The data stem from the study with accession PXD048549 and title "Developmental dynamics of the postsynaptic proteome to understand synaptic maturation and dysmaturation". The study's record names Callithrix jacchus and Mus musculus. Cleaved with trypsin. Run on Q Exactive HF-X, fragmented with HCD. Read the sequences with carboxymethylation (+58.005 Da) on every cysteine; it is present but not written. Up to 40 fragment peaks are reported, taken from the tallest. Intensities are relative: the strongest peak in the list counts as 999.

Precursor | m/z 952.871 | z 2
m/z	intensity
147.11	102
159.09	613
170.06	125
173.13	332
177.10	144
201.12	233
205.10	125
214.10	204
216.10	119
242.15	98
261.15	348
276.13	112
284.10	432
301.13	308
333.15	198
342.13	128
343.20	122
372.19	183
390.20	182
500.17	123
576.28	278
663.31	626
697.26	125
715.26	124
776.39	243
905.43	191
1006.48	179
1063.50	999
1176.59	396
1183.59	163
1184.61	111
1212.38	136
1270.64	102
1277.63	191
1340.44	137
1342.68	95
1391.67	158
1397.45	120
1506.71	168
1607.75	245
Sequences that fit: {"KECENCDCLQGFQLT": 0.60}
Precursor neutral mass: 1903.727 Da
Ions assigned: 343.20 = y3-H2O; 1212.38 = b9; 1340.44 = b10; 1397.45 = b11